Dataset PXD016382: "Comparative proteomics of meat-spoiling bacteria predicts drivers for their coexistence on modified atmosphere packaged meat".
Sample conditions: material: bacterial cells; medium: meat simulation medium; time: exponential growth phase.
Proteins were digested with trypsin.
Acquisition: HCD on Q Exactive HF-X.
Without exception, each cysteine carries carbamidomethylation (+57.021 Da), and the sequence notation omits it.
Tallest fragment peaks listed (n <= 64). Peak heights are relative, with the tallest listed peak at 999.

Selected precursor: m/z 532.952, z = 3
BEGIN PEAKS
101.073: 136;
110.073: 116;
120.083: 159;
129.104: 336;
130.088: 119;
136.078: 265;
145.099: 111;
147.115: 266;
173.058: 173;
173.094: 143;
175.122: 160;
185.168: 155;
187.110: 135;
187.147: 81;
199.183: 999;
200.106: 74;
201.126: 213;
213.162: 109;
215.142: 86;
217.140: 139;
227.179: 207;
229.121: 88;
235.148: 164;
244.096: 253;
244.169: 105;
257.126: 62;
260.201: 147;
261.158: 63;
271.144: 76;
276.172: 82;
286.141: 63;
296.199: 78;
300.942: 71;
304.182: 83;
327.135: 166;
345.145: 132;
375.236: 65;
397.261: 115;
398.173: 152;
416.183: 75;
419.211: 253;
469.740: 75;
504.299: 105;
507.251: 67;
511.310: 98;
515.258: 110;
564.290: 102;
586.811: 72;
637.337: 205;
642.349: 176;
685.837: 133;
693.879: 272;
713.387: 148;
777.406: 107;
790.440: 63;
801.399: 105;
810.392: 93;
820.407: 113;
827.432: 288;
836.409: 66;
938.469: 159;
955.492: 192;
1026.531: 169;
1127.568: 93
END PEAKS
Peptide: IIDGATAQNAMNHIK (0.99)
Mods: none | Calculated monoisotopic mass: 1595.8090 Da | Cleavages seen: 11 of 14 | Precursor neutral mass: 1595.834 Da
Fragment assignments: 101.07 = imm Q, 110.07 = imm H, 129.10 = y1-H2O, 130.09 = y1-NH3, 147.12 = y1, 199.18 = a2, 227.18 = b2, 244.10 = int DGA, 260.20 = y2, 345.15 = int DGAT, 397.26 = y3, 469.74 = y8-NH3++, 511.31 = y4, 564.29 = y10++, 642.35 = b7, 685.84 = y13++, 713.39 = y6, 827.43 = y7, 938.47 = b10-NH3, 955.49 = b10, 1026.53 = y9, 1127.57 = y10